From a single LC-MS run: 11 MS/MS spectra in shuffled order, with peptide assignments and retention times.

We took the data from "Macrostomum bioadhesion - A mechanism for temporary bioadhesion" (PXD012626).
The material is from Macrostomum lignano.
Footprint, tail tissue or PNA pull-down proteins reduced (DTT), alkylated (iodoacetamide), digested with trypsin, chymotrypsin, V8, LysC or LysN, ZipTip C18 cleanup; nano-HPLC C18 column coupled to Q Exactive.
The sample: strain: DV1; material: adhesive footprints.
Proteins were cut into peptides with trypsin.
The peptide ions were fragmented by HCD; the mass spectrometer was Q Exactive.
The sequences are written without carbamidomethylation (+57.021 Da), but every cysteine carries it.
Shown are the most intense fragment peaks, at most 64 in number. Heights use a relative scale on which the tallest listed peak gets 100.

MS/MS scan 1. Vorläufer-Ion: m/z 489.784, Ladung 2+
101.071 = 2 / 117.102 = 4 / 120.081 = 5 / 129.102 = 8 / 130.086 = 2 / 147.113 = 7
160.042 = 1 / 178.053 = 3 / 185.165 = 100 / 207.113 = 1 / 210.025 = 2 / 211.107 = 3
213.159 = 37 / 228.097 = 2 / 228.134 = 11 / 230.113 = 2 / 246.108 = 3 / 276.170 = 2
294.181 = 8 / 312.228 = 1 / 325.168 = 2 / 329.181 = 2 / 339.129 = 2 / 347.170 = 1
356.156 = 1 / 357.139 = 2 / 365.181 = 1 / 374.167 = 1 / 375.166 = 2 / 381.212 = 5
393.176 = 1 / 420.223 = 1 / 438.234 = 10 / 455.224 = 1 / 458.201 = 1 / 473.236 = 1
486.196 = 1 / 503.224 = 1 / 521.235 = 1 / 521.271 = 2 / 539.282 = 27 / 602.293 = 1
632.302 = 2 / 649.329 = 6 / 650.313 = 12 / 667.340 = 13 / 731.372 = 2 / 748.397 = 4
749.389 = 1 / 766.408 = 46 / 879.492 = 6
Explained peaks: 101.071 imm. Q; 120.081 imm. F; 129.102 y_1-18; 130.086 y_1-17; 147.113 y_1; 185.165 a_2; 211.107 y_4-17^2+; 213.159 b_2; 228.097 int. TGS-18; 228.134 int. VQ; 230.113 int. QT; 246.108 int. TGS; 276.170 y_2-18; 294.181 y_2; 312.228 b_3; 325.168 y_6-18^2+; 329.181 int. VQT; 374.167 int. QTGS; 381.212 y_3; 393.176 int. TGSF; 420.223 y_4-18; 438.234 y_4; 521.271 y_5-18; 539.282 y_5; 649.329 y_6-18; 650.313 y_6-17; 667.340 y_6; 748.397 y_7-18; 749.389 y_7-17; 766.408 y_7; 879.492 y_8
Matches: {"VIVQTGSFK": "99%"}
Recorded at 26.9 min

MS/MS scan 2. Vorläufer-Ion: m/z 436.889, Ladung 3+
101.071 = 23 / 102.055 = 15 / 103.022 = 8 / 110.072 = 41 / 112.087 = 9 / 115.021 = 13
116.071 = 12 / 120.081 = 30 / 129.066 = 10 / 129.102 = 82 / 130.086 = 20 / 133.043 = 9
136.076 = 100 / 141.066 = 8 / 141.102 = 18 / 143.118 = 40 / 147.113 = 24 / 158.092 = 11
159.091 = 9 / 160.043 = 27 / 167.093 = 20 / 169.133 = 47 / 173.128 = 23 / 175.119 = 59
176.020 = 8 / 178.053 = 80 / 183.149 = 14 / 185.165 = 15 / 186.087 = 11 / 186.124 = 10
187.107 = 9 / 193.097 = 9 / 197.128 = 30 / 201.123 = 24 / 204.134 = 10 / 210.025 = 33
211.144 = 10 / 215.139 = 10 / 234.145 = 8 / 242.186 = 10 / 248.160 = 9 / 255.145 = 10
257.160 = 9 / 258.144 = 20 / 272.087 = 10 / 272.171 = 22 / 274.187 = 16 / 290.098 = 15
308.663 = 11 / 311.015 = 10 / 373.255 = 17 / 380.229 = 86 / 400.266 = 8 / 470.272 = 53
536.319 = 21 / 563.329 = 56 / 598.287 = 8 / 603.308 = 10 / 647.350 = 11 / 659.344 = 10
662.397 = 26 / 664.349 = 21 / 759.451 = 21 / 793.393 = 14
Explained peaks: 102.055 imm. E; 110.072 imm. H; 112.087 imm. R-17; 158.092 y_1-17; 173.128 a_2; 175.119 y_1; 201.123 b_2; 255.145 y_2-17; 272.171 y_2; 470.272 y_4; 598.287 y_11^2+; 664.349 y_6; 793.393 y_7
Matches: {"ISSDLEGHPTPR": "99%"}
Recorded at 22.0 min

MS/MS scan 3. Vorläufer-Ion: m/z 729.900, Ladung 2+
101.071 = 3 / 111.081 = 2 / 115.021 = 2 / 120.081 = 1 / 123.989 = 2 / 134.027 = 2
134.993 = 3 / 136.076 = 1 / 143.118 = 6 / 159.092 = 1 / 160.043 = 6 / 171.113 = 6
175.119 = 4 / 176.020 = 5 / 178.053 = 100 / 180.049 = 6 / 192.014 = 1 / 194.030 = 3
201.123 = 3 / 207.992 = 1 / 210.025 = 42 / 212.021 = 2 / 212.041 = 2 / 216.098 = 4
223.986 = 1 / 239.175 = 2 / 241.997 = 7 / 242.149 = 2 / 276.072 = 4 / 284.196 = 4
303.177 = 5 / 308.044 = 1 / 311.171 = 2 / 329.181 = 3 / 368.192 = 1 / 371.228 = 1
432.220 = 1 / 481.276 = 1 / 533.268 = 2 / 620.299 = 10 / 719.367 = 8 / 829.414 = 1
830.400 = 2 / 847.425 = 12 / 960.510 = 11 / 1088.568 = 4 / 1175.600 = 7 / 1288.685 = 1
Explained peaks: 101.071 imm. Q; 143.118 a_2; 171.113 b_2; 175.119 y_1; 284.196 b_3; 303.177 y_2; 311.171 int. LSQ-18; 329.181 int. LSQ; 371.228 b_4; 432.220 y_3; 481.276 b_5-18; 533.268 y_4; 620.299 y_5; 719.367 y_6; 829.414 y_7-18; 830.400 y_7-17; 847.425 y_7; 960.510 y_8; 1088.568 y_9; 1175.600 y_10; 1288.685 y_11
Matches: {"GLLSQLQVSTEQR": "99%"}
Recorded at 36.9 min

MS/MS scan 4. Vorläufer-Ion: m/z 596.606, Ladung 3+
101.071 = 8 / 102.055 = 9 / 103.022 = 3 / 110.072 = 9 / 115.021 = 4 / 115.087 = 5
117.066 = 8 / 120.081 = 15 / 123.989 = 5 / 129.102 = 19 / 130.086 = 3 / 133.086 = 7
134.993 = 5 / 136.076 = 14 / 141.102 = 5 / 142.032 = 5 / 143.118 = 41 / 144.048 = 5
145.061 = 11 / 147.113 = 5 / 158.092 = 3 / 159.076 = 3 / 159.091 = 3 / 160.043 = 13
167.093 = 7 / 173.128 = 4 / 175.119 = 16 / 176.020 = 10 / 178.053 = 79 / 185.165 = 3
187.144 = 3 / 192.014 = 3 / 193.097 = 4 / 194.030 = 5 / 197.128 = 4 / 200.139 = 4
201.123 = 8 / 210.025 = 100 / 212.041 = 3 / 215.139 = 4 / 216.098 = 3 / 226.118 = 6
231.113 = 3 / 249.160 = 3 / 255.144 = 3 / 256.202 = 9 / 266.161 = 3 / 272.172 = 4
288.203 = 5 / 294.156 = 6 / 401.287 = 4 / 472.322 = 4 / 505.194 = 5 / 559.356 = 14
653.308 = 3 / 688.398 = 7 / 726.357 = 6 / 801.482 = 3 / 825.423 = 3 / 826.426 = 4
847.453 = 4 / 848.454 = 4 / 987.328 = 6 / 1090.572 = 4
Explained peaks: 102.055 imm. E; 110.072 imm. H; 117.066 a_2; 145.061 b_2; 158.092 y_1-17; 175.119 y_1; 288.203 y_2; 401.287 y_3; 472.322 y_4; 559.356 y_5; 688.398 y_6; 801.482 y_7; 987.328 b_10; 1090.572 y_10
Matches: {"SGGDEDHSSDLESALIR": "99%"}
Recorded at 32.4 min

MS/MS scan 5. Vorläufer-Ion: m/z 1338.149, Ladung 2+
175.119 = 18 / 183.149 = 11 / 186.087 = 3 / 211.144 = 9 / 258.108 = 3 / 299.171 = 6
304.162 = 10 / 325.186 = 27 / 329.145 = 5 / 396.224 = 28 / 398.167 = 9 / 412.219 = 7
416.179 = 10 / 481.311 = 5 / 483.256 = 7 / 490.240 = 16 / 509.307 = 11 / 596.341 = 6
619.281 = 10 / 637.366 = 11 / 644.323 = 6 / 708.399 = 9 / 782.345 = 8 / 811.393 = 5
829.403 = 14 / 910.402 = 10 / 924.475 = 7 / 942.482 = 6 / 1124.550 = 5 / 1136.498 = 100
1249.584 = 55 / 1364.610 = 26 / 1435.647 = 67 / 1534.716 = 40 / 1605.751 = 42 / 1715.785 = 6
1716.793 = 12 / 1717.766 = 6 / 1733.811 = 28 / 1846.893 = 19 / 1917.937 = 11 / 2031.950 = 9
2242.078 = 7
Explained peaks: 175.119 y_1; 183.149 int. PI-28; 186.087 int. NA; 211.144 int. PI; 258.108 b_3-18; 299.171 int. INA; 304.162 y_2; 325.186 int. PIN; 329.145 b_4-18; 396.224 int. PINA; 412.219 int. SPIN; 416.179 b_5-18; 490.240 y_3; 509.307 int. PINAL; 619.281 y_4; 637.366 int. PINALQ; 644.323 b_7; 782.345 y_5; 811.393 b_9-18; 829.403 b_9; 910.402 y_6; 924.475 b_10-18; 942.482 b_10; 1124.550 b_12-17; 1136.498 y_8; 1249.584 y_9; 1364.610 y_10; 1435.647 y_11; 1534.716 y_12; 1605.751 y_13; 1715.785 y_14-18; 1716.793 y_14-17; 1733.811 y_14; 1846.893 y_15; 1917.937 y_16
Matches: {"TSSASPINALQAVADLPEQYEWER": "99%"}
Recorded at 49.2 min

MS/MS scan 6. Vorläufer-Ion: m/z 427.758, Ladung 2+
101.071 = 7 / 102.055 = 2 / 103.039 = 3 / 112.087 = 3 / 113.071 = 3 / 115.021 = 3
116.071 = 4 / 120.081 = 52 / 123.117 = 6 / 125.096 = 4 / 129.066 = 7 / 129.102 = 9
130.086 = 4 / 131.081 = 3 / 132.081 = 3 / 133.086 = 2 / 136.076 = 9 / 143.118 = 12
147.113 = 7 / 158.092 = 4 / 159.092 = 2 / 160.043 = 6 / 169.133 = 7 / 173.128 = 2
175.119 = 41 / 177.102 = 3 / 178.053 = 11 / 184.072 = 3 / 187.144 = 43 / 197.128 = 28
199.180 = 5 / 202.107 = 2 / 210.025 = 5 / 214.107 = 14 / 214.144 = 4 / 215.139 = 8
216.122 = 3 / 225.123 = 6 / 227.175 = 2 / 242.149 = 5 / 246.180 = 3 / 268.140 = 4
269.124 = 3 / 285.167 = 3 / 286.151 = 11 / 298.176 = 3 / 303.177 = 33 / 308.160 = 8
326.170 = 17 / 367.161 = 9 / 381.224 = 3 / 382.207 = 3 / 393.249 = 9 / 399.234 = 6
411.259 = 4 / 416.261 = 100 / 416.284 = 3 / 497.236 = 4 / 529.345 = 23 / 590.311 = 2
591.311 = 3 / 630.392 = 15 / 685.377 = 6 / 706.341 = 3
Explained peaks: 101.071 imm. Q; 112.087 imm. R-17; 158.092 y_1-17; 175.119 y_1; 187.144 int. IT-28; 197.128 a_2; 199.180 int. II-28; 215.139 int. IT; 225.123 b_2; 227.175 int. II; 242.149 int. IQ; 285.167 y_2-18; 286.151 y_2-17; 298.176 a_3; 303.177 y_2; 308.160 b_3-18; 326.170 b_3; 399.234 y_3-17; 416.261 y_3; 529.345 y_4; 630.392 y_5
Matches: {"(pyro)-QITIIQR": "98%"}
Recorded at 35.3 min

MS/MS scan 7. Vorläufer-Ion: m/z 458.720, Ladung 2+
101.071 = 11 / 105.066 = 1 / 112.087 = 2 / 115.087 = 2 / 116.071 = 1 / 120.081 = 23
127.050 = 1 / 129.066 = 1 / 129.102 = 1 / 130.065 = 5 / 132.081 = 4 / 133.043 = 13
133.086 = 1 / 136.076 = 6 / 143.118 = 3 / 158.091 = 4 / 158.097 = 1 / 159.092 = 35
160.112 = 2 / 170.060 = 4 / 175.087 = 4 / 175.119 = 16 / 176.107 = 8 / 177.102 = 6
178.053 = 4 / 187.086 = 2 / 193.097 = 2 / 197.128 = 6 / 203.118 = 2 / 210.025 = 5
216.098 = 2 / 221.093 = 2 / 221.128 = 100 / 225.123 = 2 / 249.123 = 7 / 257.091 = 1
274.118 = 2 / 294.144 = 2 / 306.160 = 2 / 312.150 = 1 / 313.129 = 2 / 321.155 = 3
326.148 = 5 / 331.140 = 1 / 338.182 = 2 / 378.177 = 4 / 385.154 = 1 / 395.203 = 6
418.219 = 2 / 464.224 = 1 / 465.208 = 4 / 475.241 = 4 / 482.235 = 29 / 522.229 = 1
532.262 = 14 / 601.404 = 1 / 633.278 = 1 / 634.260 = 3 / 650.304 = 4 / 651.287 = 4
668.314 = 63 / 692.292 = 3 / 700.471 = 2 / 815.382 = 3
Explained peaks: 112.087 imm. R-17; 120.081 imm. F; 136.076 imm. Y; 158.091 y_1-17; 159.092 imm. W; 175.119 y_1; 193.097 int. GY-28; 221.093 int. GY; 221.128 a_2; 249.123 b_2; 274.118 int. WS; 313.129 int. WSG-18; 321.155 y_2-17; 326.148 y_5-17^2+; 331.140 int. WSG; 338.182 y_2; 378.177 y_3-17; 395.203 y_3; 464.224 y_4-18; 465.208 y_4-17; 482.235 y_4; 522.229 b_4; 650.304 y_5-18; 651.287 y_5-17; 668.314 y_5; 815.382 y_6
Matches: {"TFWSGYR": "99%"}
Recorded at 33.1 min

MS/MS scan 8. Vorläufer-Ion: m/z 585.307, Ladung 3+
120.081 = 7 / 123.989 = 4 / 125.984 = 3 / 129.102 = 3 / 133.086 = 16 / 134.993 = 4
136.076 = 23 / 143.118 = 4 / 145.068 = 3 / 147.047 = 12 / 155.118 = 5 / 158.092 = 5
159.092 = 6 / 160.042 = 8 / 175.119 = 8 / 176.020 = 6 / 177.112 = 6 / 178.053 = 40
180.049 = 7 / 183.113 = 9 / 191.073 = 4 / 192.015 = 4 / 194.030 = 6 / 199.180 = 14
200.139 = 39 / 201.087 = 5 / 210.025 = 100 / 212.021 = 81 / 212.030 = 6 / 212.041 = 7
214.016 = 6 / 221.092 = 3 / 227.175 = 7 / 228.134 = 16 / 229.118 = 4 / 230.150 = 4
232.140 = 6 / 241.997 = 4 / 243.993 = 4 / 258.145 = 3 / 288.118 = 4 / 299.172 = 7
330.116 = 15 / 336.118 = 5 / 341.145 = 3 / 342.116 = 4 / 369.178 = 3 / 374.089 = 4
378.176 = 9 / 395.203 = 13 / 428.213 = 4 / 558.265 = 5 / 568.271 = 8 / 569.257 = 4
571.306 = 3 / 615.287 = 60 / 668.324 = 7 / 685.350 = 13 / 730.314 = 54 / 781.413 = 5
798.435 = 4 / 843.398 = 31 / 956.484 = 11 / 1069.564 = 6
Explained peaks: 136.076 imm. Y; 158.092 y_1-17; 175.119 y_1; 199.180 int. LL-28; 200.139 a_2; 201.087 int. AE; 221.092 int. GY; 227.175 int. LL; 228.134 b_2; 229.118 int. LD; 232.140 y_2; 258.145 int. SAV; 288.118 int. AES; 299.172 b_3; 336.118 int. DGY; 378.176 y_3-17; 395.203 y_3; 428.213 b_4; 558.265 y_4; 568.271 b_6-18; 569.257 b_6-17; 615.287 y_5; 668.324 b_7-17; 685.350 b_7; 730.314 y_6; 781.413 b_8-17; 798.435 b_8; 843.398 y_7; 956.484 y_8; 1069.564 y_9
Matches: {"NLAESAVLLLDGYYGR": "99%"}
Recorded at 50.5 min

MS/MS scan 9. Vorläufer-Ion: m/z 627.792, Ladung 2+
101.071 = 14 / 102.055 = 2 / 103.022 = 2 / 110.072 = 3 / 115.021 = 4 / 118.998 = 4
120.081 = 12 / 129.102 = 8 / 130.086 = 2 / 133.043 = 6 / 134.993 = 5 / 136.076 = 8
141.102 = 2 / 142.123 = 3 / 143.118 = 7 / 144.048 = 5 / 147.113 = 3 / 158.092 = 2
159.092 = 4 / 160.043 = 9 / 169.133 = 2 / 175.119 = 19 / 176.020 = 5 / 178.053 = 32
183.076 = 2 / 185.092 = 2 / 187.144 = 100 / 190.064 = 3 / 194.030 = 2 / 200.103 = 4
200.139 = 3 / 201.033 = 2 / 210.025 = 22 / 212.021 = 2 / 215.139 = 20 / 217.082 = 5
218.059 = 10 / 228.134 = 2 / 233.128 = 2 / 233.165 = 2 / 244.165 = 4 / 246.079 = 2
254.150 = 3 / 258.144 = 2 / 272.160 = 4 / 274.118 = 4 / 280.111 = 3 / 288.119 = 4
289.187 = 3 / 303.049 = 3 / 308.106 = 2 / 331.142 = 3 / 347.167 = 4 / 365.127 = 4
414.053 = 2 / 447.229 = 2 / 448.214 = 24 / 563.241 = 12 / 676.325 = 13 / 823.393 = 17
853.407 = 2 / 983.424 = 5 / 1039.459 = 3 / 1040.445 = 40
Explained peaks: 120.081 imm. F; 133.043 imm. C(cam); 158.092 y_1-17; 175.119 y_1; 187.144 a_2; 190.064 int. GC-28; 215.139 b_2; 217.082 int. DT; 218.059 int. GC; 244.165 a_3; 254.150 b_3-18; 272.160 b_3; 280.111 int. CF-28; 308.106 int. CF; 331.142 int. LGC; 347.167 y_3; 365.127 int. GCF; 448.214 y_4; 563.241 y_5; 676.325 y_6; 823.393 y_7; 983.424 y_8; 1040.445 y_9
Matches: {"TLGCFIDTGDR": "99%"}
Recorded at 33.5 min

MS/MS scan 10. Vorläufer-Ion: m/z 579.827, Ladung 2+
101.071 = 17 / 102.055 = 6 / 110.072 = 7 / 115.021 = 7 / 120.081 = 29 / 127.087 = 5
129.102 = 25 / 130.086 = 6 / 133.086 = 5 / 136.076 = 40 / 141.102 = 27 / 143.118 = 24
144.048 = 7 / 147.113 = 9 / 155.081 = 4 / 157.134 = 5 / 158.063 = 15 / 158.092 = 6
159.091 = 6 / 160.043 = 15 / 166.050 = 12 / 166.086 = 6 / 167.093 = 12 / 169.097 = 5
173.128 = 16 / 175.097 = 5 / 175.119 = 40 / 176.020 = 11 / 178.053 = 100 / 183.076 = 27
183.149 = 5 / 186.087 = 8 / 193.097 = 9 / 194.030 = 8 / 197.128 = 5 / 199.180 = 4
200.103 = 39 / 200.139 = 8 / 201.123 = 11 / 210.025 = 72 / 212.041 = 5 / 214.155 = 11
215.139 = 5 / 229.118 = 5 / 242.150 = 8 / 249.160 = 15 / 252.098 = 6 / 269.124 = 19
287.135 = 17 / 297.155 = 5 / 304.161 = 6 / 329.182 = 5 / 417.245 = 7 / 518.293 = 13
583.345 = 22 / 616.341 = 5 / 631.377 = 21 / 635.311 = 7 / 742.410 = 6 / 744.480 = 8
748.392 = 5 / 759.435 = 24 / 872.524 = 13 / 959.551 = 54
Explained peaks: 101.071 imm. Q; 102.055 imm. E; 158.092 y_1-17; 175.119 y_1; 183.076 b_2-17; 200.103 b_2; 269.124 b_3-18; 287.135 b_3; 304.161 y_2; 329.182 int. QSL; 417.245 y_3; 518.293 y_4; 631.377 y_5; 742.410 b_7; 759.435 y_6; 872.524 y_7; 959.551 y_8
Matches: {"AQSLQLTIER": "99%"}
Recorded at 32.0 min

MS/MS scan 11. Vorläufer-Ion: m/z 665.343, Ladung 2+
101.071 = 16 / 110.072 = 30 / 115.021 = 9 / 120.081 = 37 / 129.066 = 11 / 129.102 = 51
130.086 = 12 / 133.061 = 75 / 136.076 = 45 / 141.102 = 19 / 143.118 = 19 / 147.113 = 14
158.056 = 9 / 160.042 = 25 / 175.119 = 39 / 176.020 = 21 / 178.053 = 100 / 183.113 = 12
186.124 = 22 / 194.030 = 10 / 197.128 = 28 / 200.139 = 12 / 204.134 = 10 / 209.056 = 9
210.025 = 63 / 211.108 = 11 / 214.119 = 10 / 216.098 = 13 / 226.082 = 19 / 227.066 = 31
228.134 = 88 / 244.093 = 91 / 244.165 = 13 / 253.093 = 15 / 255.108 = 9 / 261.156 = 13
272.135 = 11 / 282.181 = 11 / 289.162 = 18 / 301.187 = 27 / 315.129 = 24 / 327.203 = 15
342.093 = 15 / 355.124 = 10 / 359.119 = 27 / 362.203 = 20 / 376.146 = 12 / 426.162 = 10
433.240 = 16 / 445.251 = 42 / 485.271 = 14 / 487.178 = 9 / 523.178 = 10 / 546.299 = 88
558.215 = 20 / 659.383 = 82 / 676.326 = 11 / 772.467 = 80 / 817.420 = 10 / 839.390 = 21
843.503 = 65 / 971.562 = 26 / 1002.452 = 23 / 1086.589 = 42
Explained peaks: 101.071 imm. Q; 175.119 y_1; 186.124 int. VN-28; 214.119 int. VN; 216.098 a_2; 226.082 b_2-18; 227.066 b_2-17; 244.093 b_2; 272.135 y_2-17; 289.162 y_2; 315.129 int. DQA; 342.093 b_3-17; 359.119 b_3; 445.251 y_4; 487.178 b_4; 546.299 y_5; 558.215 b_5; 659.383 y_6; 772.467 y_7; 843.503 y_8; 971.562 y_9; 1086.589 y_10
Matches: {"DQDQALITGVNR": "99%"}
Likely co-fragmented peptide: INVYYNEATGGK, 2+, precursor 664.82. Ions: 147.113 y_1; 204.134 y_2; 228.134 b_2; 261.156 y_3; 327.203 b_3; 362.203 y_4; 433.240 y_5; 676.326 y_7; 839.390 y_8; 1002.452 y_9
Recorded at 29.0 min